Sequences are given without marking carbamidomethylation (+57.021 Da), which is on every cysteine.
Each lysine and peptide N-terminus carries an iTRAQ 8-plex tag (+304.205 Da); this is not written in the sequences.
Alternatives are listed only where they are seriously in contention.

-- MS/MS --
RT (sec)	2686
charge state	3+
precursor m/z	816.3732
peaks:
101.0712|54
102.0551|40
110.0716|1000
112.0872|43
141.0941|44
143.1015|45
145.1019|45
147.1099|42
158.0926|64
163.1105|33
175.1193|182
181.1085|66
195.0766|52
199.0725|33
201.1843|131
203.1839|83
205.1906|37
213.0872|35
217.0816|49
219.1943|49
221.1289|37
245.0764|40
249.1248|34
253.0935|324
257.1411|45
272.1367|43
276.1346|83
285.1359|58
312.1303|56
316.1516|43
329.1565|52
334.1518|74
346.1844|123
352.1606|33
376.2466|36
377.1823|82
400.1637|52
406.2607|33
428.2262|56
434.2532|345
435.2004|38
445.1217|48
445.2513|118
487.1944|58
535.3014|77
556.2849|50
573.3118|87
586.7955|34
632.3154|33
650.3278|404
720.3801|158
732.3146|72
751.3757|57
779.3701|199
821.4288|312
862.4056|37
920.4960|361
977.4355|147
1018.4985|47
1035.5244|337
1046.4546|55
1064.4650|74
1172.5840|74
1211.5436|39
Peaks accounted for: 175.1193 = y1 | 346.1844 = y3 | 445.2513 = y4 | 573.3118 = y5 | 720.3801 = y6 | 821.4288 = y7 | 920.4960 = y8 | 1035.5244 = y9 | 1172.5840 = y10 | 586.7955 = y10++ | 434.2532 = b1 | 535.3014 = b2 | 650.3278 = b3 | 779.3701 = b4 | 158.0926 = y1-NH3 | 272.1367 = y2-NH3 | 329.1565 = y3-NH3 | 428.2262 = y4-NH3 | 556.2849 = y5-NH3 | 1018.4985 = y9-NH3 | 632.3154 = b3-H2O | 862.4056 = b5-CH4SO | 977.4355 = b6-CH4SO | 1064.4650 = b7-CH4SO | 1211.5436 = b8-CH4SO | 406.2607 = a1 | 751.3757 = a4 | 199.0725 = internal TD-H2O | 217.0816 = internal TD | 221.1289 = internal TF-CO | 245.0764 = internal DE | 249.1248 = internal TF | 253.0935 = internal HD | 257.1411 = internal FH-CO | 276.1346 = internal FQ | 285.1359 = internal FH | 316.1516 = internal DVT | 352.1606 = internal HDV | 377.1823 = internal TFQ | 400.1637 = internal FHD | 487.1944 = internal DSFH | 101.0712 = imm(Q) | 102.0551 = imm(E) | 110.0716 = imm(H) | 112.0872 = imm(R-NH3)
Top candidate: ETDEM(ox)DSFHDVTFQVGNR - firm
Formula: C96[13C]7H155N28[15N]O38S
Explained intensity: 84%
Measured neutral mass: 2446.098 Da
Order not shown by the fragments: M5-F8, G16-N17

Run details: This sample is of Rattus rattus origin. Peptides were generated by digestion with trypsin. The peptide ions were fragmented by HCD; the mass spectrometer was LTQ Orbitrap Velos.